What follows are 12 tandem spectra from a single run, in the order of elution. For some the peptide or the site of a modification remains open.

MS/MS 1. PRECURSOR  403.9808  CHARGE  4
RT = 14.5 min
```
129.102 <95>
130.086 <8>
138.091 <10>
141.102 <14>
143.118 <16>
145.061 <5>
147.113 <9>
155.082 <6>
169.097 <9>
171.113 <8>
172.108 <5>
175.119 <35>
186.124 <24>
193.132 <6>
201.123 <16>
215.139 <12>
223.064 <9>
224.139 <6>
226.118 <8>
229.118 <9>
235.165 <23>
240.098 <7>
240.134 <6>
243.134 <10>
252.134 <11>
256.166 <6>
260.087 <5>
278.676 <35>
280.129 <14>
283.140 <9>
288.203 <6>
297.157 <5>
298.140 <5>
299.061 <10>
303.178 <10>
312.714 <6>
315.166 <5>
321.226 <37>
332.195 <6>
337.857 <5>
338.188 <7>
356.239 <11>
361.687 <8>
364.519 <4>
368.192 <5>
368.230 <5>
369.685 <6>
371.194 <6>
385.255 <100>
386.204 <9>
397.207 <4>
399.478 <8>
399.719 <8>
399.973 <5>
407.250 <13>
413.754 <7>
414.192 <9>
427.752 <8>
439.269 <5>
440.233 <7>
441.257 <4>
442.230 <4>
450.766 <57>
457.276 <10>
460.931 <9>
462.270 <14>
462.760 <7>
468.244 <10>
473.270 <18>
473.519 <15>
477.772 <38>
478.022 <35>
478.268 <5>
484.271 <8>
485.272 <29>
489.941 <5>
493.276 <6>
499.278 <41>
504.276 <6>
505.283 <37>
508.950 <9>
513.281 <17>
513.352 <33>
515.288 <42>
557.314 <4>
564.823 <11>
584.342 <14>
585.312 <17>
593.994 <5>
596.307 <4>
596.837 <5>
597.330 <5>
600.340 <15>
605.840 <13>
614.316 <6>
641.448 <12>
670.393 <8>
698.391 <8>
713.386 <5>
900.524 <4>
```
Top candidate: VEK(cam)AVESGDKKPLR
Match confidence: 50%
Close rivals: (cam)-VEKAVESGDKKPLR 15%; VE(cam)KAVESGDKKPLR 5%
The fragments leave the site open.
Explained peaks (top candidate): y3 (385.255) | y8^2 (450.766) | y9^2 (515.288) | y5^2 (321.226) | y13^3 (505.283) | y1 (175.119) | y4 (513.352) | b4 (485.272) | a2 (201.123) | y11^2 (600.340) | y12^3 (462.270) | b5 (584.342) | y7^2 (407.250) | y5 (641.448) | y10^2 (564.823) | a4 (457.276) | b4-17 (468.244) | internal EK(cam)A (386.204) | b2 (229.118) | precursor-17^4 (399.719) | precursor-18^4 (399.478) | y3^2 (193.132) | y5-17^2 (312.714) | y2 (288.203) | b6 (713.386) | internal EK(cam)A-18 (368.192) | internal SGD (260.087) | y3-17 (368.230) | precursor-17^4 iso1 (399.973) | b3-17 (397.207) | y8 (900.524)

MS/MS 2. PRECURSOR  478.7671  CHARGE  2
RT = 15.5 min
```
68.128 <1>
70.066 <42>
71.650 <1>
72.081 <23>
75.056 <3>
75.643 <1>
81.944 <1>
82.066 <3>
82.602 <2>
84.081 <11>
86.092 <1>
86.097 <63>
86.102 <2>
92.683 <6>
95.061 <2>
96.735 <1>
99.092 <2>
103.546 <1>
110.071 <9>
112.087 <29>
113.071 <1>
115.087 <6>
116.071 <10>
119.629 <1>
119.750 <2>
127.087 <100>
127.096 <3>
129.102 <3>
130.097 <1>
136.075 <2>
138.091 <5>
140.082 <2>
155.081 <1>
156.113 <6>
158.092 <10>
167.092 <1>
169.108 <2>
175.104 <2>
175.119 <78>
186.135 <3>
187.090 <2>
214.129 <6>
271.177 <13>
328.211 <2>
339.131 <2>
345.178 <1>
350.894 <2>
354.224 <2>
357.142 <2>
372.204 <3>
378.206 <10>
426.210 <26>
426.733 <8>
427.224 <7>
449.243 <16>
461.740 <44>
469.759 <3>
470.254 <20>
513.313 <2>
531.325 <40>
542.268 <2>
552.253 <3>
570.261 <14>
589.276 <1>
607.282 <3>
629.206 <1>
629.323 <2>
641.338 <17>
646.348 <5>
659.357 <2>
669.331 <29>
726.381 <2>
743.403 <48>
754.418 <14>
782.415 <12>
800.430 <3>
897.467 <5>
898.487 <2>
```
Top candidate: no confident match

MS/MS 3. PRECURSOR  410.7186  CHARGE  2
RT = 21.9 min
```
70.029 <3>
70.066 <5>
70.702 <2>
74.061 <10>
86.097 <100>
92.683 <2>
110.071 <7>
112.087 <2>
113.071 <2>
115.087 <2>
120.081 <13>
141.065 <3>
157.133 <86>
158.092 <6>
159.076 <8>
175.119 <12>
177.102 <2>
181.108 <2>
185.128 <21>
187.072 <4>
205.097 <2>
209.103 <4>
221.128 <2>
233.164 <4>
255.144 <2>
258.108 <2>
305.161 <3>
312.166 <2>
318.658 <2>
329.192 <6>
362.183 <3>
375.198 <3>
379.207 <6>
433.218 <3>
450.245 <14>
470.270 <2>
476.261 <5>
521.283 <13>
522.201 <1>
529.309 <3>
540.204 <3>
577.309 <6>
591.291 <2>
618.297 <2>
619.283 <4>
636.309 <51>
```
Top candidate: ALN(deam)AAGFR
Match confidence: 99%
Error: -1.5 ppm; Explained intensity: 82%; Cleavages seen: 6 of 7
Explained peaks: imm. L/I (86.097) | a2 (157.133) | y6 (636.309) | b2 (185.128) | y4 (450.245) | y5 (521.283) | imm. F (120.081) | y1 (175.119) | internal N(deam)A-28 (159.076) | y1-17 (158.092) | y3 (379.207) | internal N(deam)A (187.072) | y6-17 (619.283) | y3-17 (362.183) | y2-17 (305.161) | y4-17 (433.218) | y7^2 (375.198) | internal GF-28 (177.102) | internal N(deam)AA (258.108) | imm. R-17 (112.087) | internal GF (205.097) | y6^2 (318.658)

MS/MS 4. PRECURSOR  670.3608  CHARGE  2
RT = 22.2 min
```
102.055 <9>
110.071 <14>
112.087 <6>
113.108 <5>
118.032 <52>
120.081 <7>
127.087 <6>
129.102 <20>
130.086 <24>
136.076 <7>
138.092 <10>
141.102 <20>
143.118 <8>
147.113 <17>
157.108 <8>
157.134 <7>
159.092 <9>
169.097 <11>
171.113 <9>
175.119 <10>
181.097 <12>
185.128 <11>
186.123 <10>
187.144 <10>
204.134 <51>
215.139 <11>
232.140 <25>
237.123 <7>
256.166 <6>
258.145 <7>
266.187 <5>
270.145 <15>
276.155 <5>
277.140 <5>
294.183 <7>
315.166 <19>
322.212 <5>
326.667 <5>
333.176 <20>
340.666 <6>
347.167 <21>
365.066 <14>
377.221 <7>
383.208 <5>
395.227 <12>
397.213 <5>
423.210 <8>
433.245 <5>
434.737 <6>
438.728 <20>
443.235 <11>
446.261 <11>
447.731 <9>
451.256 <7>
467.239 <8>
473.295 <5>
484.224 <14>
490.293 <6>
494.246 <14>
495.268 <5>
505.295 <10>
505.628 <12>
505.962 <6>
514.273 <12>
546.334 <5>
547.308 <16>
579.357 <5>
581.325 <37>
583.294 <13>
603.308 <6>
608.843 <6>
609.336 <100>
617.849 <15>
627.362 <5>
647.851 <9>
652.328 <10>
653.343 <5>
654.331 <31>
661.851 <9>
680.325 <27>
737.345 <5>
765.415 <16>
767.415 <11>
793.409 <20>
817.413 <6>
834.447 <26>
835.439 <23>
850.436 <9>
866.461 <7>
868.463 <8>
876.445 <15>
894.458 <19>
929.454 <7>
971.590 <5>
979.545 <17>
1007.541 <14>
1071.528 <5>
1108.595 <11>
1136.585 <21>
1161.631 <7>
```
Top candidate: RHEAWITLE(cam)K
Match confidence: 55%
Close rivals: RHEAWITLEK(cam) 20%
The fragments leave the site open.
Explained peaks (top candidate): b5 (680.325) | y1-17 (130.086) | b7-18^2 (438.728) | y2 (333.176) | b6 (793.409) | y1-18 (129.102) | b7 (894.458) | y2-18 (315.166) | a8 (979.545) | y1 (147.113) | y4 (547.308) | a6 (765.415) | b7-18 (876.445) | b8 (1007.541) | imm. H (110.071) | b4 (494.246) | y3 (446.261) | a5 (652.328) | imm. W (159.092) | b7^2 (447.731) | precursor-17^2 (661.851) | imm. E (102.055) | b3 (423.210) | a7 (866.461) | imm. R-17 (112.087) | b5^2 (340.666) | b2-18 (276.155) | b6^2 (397.213) | b2-17 (277.140) | b8-18^2 (495.268)

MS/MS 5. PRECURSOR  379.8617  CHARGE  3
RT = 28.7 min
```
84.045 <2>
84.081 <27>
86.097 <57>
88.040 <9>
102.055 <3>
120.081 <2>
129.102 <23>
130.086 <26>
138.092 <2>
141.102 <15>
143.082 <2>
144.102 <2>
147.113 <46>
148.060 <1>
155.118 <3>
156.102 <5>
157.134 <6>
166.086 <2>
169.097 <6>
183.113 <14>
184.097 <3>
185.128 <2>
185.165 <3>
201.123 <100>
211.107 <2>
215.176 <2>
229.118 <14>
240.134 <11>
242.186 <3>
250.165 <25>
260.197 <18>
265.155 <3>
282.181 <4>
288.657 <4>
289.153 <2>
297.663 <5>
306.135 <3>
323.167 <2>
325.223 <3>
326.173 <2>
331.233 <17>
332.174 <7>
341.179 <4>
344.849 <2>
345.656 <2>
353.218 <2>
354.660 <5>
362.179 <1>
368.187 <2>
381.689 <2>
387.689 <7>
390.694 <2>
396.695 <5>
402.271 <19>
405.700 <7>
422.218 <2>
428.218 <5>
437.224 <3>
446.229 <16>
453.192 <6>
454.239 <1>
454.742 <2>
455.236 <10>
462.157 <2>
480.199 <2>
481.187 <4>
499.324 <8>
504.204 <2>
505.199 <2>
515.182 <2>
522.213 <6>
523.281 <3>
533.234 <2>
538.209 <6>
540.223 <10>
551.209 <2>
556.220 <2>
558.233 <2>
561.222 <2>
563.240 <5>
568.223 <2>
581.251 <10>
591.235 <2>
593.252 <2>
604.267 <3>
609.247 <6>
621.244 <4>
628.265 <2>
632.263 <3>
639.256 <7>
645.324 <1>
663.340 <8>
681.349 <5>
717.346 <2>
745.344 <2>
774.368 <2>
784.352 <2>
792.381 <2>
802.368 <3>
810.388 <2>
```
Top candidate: DLVESAPAALK + an aluminium ion in place of three protons (+23.958 Da) (site open)
Match confidence: 90%
Explained peaks: a2 (201.123) | imm. L/I (86.097) | y1 (147.113) | imm. K-17 (84.081) | y1-17 (130.086) | y5^2 (250.165) | y1-18 (129.102) | y4 (402.271) | y2 (260.197) | y3 (331.233) | y9-18^2 (446.229) | internal AP-28 (141.102) | b2 (229.118) | internal APA (240.134) | a5 (540.223) | y9^2 (455.236) | a1 (88.040) | y5 (499.324) | y8^2 (405.700) | b6 (639.256) | a4 (453.192) | internal AL-28 (157.134) | internal AP (169.097) | y8-18^2 (396.695) | b6-18 (621.244) | b4 (481.187) | y2-18 (242.186) | y8-18 (792.381) | y8 (810.388) | internal PAAL (353.218) | internal AA (143.082) | b5 (568.223) | internal AL (185.128) | b2-18 (211.107)

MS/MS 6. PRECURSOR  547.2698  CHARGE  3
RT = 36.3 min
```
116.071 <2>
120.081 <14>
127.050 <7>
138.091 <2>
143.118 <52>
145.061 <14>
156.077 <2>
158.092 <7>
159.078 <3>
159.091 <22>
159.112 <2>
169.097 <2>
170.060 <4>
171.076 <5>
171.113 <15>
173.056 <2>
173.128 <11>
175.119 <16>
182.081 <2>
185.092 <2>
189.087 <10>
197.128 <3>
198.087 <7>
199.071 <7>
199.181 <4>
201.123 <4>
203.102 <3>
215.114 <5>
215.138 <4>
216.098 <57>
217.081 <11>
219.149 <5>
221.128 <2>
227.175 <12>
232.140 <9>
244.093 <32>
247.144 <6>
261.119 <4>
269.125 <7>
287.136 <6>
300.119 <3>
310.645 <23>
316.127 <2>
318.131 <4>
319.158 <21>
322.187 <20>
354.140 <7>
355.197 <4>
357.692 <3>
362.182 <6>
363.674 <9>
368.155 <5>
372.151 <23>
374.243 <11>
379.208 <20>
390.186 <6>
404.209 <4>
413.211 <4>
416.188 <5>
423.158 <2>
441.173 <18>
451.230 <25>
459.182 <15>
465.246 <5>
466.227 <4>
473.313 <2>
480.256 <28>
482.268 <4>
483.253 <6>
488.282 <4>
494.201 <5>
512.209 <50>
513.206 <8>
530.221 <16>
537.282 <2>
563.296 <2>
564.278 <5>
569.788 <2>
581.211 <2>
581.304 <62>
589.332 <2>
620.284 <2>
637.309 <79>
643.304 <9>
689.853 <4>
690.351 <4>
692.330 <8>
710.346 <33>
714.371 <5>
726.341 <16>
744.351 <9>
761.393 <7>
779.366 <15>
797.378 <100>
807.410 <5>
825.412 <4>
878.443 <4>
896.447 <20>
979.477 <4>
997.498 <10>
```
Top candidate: (cam)-DAQSALTVSETTFGR
Match confidence: 85%
Close rivals: D(cam)AQSALTVSETTFGR 5%
The fragments leave the site open.
Error: +1.6 ppm; Explained intensity: 63%; Cleavages seen: 14 of 14
Explained peaks (top candidate): y7 (797.378) | y5 (581.304) | a2 (216.098) | b5-18 (512.209) | y6 (710.346) | b2 (244.093) | y4 (480.256) | b3 (372.151) | y3 (379.208) | y8 (896.447) | b4-18 (441.173) | b7-18 (726.341) | b5 (530.221) | y1 (175.119) | y7-18 (779.366) | b4 (459.182) | imm. F (120.081) | a1 (145.061) | internal TV-28 (173.128) | internal SE (217.081) | y9 (997.498) | internal SE-28 (189.087) | b7 (744.351) | y2 (232.140) | b6 (643.304) | y6-18 (692.330) | internal SE-18 (199.071) | internal AQS-18 (269.125) | b3-18 (354.140) | y1-17 (158.092) | internal AQS (287.136) | y3-17 (362.182) | y7-18^2 (390.186) | y5-17 (564.278) | y2-17 (215.114) | y9-18 (979.477) | internal TV (201.123) | internal LT (215.138) | y8-18 (878.443) | y13-18^2 iso1 (690.351) | y13-18^2 (689.853) | b8-18 (825.412) | internal SET (318.131) | internal LT-18 (197.128) | internal TT (203.102) | internal SET-18 (300.119) | internal SA (159.078) | b1 (173.056) | y5-18 (563.296) | internal TT-18 (185.092)

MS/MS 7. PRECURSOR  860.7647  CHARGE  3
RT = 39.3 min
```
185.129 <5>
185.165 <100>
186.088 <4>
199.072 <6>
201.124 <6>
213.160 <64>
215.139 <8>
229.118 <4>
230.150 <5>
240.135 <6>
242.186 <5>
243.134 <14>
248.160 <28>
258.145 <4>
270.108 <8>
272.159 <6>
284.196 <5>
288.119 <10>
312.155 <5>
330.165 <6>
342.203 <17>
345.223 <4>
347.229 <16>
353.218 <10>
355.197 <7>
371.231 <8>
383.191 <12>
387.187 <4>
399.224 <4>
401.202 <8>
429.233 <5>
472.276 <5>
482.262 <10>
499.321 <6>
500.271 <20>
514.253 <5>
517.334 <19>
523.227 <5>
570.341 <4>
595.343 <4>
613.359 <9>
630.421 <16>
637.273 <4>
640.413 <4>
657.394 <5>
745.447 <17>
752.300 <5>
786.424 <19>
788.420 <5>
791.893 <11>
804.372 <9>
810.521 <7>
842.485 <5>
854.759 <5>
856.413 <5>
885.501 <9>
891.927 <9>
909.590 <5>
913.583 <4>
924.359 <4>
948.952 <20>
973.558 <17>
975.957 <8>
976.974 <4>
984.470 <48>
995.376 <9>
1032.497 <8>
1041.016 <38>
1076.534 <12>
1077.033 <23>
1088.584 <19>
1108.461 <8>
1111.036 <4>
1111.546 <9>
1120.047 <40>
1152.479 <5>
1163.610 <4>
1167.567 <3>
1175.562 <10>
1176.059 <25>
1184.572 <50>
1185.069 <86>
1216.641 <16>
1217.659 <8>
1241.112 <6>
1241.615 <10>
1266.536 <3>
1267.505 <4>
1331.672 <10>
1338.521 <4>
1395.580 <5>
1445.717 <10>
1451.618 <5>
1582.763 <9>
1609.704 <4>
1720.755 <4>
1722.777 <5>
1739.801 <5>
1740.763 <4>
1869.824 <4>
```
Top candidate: VLESAIANAEHNDGADIDDLK(ac)VTK
Match confidence: 90%
Error: +0.3 ppm; Explained intensity: 80%; Cleavages seen: 20 of 23
Explained peaks: a2 (185.165) | y22^2 iso1 (1185.069) | b2 (213.160) | y22^2 (1184.572) | y18^2 (984.470) | y21^2 (1120.047) | y19^2 (1041.016) | y2 (248.160) | y22-17^2 (1176.059) | y20^2 iso1 (1077.033) | y17^2 (948.952) | b5 (500.271) | y4 (517.334) | y9 (1088.584) | b3 (342.203) | y6 (745.447) | y8 (973.558) | y5 (630.421) | y11 (1216.641) | y3 (347.229) | internal LE (243.134) | y20^2 (1076.534) | y14^2 (791.893) | b5-18 (482.262) | y22-18^2 (1175.562) | y23^2 iso1 (1241.615) | y13 (1445.717) | internal K(ac)VT-18 (353.218) | internal ESA (288.119) | y12 (1331.672) | y16^2 (891.927) | y21-17^2 (1111.546) | b16^2 (804.372) | b6 (613.359) | y14 (1582.763) | internal ESA-18 (270.108) | internal K(ac)VT (371.231) | internal LESA (401.202) | internal LE-28 (215.139) | y4-18 (499.321) | internal LES (330.165) | internal SAI (272.159) | internal VT (201.124) | y23^2 (1241.112) | internal AI (185.129) | a5 (472.276) | y2-18 (230.150) | b4 (429.233) | internal DDLK(ac) (514.253) | internal LES-18 (312.155) | internal LK(ac) (284.196) | precursor-18^3 (854.759) | y15^2 (856.413) | internal DI (229.118) | internal AN (186.088) | internal DLK(ac) (399.224) | b6-18 (595.343) | y21-18^2 (1111.036)

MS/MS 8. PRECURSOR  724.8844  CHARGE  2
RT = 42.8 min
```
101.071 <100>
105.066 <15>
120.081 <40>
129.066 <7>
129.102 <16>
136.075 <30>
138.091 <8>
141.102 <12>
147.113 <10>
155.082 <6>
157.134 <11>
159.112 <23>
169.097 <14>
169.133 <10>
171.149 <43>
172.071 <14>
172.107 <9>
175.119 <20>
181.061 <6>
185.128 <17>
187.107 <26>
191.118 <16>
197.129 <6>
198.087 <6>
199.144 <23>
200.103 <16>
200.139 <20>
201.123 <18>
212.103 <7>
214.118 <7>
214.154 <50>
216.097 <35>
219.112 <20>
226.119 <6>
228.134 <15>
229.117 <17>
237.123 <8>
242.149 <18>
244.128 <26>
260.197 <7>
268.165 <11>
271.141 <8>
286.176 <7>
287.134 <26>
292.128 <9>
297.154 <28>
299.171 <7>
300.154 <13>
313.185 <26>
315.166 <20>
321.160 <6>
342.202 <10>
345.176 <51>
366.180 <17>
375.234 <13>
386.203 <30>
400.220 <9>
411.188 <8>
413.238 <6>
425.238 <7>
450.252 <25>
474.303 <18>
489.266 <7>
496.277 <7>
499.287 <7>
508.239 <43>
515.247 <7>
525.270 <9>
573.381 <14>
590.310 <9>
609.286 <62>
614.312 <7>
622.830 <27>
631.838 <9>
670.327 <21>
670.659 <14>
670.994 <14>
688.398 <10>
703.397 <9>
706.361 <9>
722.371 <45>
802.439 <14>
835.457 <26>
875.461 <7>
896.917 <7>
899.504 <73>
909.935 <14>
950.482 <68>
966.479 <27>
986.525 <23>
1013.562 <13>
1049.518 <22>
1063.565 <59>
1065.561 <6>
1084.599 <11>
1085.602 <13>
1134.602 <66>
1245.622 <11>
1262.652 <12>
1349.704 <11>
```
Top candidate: VSQALDILTYTN(-nh3)K
Match confidence: 75%
Explained peaks: imm. Q (101.071) | y8 (950.482) | y10 (1134.602) | y5 (609.286) | y9 (1063.565) | y3 (345.176) | y6 (722.371) | y4 (508.239) | imm. Y (136.075) | b4 (386.203) | b3-18 (297.154) | y11-18^2 (622.830) | y7 (835.457) | internal QAL (313.185) | internal SQA (287.134) | b2 (187.107) | y2 (244.128) | a2 (159.112) | b3 (315.166) | y1-18 (129.102) | b2-18 (169.097) | internal ALD (300.154) | y11 (1262.652) | y12 (1349.704) | y1 (147.113) | internal LDI (342.202) | y11^2 (631.838) | internal SQAL (400.220) | b5 (499.287) | b6 (614.312) | y2-18 (226.119) | internal ALDI (413.238)

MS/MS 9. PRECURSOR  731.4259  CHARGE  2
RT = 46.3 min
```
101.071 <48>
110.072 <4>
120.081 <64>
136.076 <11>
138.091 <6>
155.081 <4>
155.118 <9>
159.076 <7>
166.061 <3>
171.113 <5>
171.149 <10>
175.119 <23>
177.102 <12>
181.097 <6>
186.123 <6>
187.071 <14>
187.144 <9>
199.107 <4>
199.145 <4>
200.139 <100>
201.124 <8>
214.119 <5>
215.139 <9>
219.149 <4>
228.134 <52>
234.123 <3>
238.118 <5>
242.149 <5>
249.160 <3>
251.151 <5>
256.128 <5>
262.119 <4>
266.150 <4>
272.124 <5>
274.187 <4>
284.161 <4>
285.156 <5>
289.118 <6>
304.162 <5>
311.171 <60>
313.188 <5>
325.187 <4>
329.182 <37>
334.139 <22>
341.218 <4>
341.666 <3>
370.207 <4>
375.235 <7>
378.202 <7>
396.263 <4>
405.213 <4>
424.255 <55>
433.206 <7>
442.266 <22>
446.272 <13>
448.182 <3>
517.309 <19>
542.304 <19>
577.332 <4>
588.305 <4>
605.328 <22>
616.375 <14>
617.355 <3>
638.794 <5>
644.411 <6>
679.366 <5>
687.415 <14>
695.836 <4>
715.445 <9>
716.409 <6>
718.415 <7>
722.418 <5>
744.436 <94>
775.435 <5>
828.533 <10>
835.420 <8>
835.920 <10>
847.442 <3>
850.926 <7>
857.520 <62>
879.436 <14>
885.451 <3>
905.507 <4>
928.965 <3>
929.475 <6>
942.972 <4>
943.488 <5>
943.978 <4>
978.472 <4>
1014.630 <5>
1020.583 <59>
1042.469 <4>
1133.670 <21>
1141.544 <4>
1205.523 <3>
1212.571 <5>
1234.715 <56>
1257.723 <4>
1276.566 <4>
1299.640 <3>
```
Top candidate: (cam)-AVTLYLGAVAATVR
Match confidence: 70%
Explained peaks: a2 (200.139) | y8 (744.436) | y9 (857.520) | b3-18 (311.171) | y10 (1020.583) | y12 (1234.715) | b4-18 (424.255) | b2 (228.134) | a1 (101.071) | b3 (329.182) | y1 (175.119) | b4 (442.266) | b5 (605.328) | y11 (1133.670) | y5 (517.309) | y6 (616.375) | y7 (687.415) | y4 (446.272) | imm. Y (136.076) | internal TL (215.139) | internal TL-28 (187.144) | internal VT (201.124) | internal TLY (378.202) | y3 (375.235) | b6 (718.415) | precursor-18^2 (722.418) | b7 (775.435) | internal LG (171.113) | internal LGA (242.149) | internal AVAA (313.188) | internal LGAV (341.218) | a5 (577.332) | internal YLGA (405.213) | y2 (274.187)

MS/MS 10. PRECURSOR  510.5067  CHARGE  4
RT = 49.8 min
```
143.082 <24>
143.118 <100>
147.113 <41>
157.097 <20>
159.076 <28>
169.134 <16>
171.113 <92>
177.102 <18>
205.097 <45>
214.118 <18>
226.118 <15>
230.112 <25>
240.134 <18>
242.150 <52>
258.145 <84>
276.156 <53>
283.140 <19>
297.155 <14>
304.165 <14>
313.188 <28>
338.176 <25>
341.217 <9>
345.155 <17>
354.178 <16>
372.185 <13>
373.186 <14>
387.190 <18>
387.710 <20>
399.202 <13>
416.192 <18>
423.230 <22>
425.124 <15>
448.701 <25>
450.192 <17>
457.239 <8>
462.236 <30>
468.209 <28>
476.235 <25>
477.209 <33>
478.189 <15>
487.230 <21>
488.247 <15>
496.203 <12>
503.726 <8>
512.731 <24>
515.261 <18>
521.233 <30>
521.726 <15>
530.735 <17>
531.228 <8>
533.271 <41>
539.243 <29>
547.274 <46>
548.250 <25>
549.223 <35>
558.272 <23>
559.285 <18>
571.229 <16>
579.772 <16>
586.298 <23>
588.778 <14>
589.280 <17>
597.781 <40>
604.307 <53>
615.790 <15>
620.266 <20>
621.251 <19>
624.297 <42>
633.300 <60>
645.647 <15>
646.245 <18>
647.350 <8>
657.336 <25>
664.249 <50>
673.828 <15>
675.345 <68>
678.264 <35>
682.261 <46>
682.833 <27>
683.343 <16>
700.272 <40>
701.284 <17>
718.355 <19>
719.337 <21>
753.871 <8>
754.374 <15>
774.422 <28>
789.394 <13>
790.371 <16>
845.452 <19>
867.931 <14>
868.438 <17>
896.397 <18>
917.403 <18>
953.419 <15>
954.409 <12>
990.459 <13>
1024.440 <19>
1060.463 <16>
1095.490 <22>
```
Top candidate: FGVSAAAAVAVAAGPVEAAEEK and an aluminium ion in place of three protons (+23.958 Da), position not fixed by the fragments
Match confidence: 90%
Explained peaks: internal AV-28 (143.118) | internal AV (171.113) | y2-18 (258.145) | b8 (675.345) | y13^2 (633.300) | b7 (604.307) | y2 (276.156) | internal AAV (242.150) | y6-18 (682.261) | b2 (205.097) | y13-18^2 (624.297) | y1 (147.113) | b6 (533.271) | y6 (700.272) | y12^2 (597.781) | y9^2 (477.209) | b5 (462.236) | y11-18^2 (539.243) | y9-18^2 (468.209) | b9 (774.422) | internal SA (159.076) | internal AAAV (313.188) | y14^2 (682.833) | b8-18 (657.336) | internal SAA (230.112) | y11^2 (548.250) | y8^2 (448.701) | internal AA (143.082) | y10^2 (512.731) | b7-18 (586.298) | y11 (1095.490) | internal GV (157.097) | y10 (1024.440) | b10 (845.452) | internal PVEAAE(al) (621.251) | y15^2 (718.355) | b6-18 (515.261) | a2 (177.102) | internal AAA (214.118) | y8 (896.397) | y12-18^2 iso1 (589.280) | y19^2 (868.438) | y5 (571.229) | y9 (953.419) | internal EAAE(al) (425.124) | y14-18^2 (673.828) | internal AGP (226.118) | internal AAGP (297.155) | y12-18^2 (588.778) | b3 (304.165) | b4-18 (373.186) | y17^2 (789.394) | internal AVAV (341.217) | y10-18^2 (503.726) | a8 (647.350) | y16^2 (753.871)

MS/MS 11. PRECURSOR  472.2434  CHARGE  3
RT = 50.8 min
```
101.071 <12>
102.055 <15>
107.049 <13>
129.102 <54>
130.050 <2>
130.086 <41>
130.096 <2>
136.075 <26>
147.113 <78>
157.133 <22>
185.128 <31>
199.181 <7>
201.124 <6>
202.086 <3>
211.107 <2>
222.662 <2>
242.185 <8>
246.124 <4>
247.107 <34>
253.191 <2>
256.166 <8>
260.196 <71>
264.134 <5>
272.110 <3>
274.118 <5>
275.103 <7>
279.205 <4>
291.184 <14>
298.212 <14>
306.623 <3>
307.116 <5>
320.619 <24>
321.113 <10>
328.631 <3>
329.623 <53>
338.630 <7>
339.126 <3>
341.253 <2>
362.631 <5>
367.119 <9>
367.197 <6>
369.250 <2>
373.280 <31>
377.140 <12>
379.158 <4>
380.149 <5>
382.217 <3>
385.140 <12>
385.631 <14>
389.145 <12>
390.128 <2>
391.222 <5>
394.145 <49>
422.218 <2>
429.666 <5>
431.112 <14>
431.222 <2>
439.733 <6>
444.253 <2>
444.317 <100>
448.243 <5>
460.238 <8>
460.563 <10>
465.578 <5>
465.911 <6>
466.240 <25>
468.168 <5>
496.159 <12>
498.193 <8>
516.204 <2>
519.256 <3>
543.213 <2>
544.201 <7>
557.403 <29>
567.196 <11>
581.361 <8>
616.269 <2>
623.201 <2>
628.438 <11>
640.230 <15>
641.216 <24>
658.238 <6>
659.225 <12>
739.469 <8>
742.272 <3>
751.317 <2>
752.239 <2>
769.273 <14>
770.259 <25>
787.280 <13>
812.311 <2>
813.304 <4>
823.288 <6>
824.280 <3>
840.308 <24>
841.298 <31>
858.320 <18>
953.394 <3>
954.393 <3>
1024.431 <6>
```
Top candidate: QYDINEAIALLK, carrying an aluminium ion in place of three protons (+23.958 Da) at an undetermined site
Match confidence: 90%
Explained peaks: y4 (444.317) | y1 (147.113) | y2 (260.196) | y1-18 (129.102) | y1-17 (130.086) | internal AI (185.128) | y3 (373.280) | b7-17 (841.298) | y5 (557.403) | imm. Y (136.075) | b6-17 (770.259) | precursor-18^3 (466.240) | b7-18 (840.308) | internal AI-28 (157.133) | b7 (858.320) | b6-18 (769.273) | internal IAL (298.212) | b6 (787.280) | b3-18 (389.145) | a1 (101.071) | internal DINE(al) (496.159) | y6 (628.438) | y2-18 (242.185) | internal AIA (256.166) | b2-17 (275.103) | y8-17^2 (439.733) | b9-18 (1024.431) | y7^2 (391.222) | y8^2 (448.243) | a2 (264.134) | b2-18 (274.118) | y5^2 (279.205) | a3 (379.158) | b8-18 iso1 (954.393) | b8-18 (953.394) | y7-18^2 (382.217) | b5-18 (616.269) | y4^2 (222.662) | b3-17 (390.128) | internal AIAL (369.250)

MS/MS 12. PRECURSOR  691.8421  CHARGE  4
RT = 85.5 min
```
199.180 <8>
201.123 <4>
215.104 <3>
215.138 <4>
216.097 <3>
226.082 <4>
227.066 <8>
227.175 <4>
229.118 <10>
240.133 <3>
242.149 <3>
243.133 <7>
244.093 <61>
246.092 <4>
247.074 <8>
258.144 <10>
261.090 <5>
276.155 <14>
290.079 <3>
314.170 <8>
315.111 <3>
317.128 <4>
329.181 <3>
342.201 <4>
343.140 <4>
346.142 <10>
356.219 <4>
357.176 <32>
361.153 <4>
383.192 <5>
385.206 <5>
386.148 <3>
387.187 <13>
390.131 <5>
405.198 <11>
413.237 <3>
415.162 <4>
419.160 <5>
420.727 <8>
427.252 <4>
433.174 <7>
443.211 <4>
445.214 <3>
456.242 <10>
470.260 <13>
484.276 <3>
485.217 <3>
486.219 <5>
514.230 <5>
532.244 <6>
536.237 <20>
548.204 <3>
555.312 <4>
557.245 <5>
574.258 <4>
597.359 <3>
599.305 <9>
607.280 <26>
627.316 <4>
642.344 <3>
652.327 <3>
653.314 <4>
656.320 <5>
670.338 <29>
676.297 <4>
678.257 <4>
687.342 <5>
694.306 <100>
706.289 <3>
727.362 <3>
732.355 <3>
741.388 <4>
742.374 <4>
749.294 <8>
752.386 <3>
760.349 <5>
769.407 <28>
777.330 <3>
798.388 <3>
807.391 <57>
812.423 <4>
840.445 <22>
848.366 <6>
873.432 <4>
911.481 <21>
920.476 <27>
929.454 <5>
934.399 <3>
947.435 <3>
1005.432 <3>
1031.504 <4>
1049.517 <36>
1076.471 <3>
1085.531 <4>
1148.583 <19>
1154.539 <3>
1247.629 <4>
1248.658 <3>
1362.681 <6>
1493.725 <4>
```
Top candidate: no peptide assigned

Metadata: Experimental condition: method: data-dependent acquisition. Digestion enzyme: trypsin. Precursors were fragmented using HCD.